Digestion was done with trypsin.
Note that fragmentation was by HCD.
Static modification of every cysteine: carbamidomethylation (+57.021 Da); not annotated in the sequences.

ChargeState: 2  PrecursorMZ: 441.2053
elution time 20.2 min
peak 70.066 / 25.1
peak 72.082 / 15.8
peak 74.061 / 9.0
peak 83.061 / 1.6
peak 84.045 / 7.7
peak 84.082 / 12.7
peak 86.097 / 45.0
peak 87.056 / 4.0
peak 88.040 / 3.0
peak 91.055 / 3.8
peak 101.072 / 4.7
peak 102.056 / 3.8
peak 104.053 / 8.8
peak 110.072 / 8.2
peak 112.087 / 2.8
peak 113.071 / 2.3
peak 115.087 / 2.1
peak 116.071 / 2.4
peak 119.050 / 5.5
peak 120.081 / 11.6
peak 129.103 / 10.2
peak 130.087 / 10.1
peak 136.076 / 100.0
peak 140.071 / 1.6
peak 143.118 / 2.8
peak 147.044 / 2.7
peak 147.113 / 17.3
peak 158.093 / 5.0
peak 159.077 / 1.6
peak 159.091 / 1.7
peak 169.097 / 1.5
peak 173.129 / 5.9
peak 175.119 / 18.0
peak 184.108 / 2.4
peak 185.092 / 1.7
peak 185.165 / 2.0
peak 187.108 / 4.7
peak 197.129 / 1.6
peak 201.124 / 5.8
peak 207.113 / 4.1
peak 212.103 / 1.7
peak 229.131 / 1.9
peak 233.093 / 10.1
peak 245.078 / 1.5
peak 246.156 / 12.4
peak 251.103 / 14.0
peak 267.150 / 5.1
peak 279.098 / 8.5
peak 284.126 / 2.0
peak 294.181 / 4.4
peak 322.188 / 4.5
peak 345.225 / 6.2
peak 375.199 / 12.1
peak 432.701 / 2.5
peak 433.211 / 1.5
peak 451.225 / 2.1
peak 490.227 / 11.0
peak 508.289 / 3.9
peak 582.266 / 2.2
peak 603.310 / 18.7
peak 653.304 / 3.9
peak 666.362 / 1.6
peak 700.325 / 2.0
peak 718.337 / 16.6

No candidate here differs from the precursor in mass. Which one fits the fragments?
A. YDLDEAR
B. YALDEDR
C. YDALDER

Final answer: A, YDLDEAR. b and y ions with a match: 7 for A, 2 for B and 4 for C.

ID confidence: 0.99
Peak identities:
E-18 immonium 84.045
L/I immonium 86.097
D immonium 88.040
E immonium 102.056
R-17 immonium 112.087
Y immonium 136.076
y1-17 158.093
y1 175.119
y2-17 229.131
internal-DE 245.078
y2 246.156
a2 251.103
b2 279.098
y3 375.199
y4 490.227
y5 603.310
y6-18 700.325
y6 718.337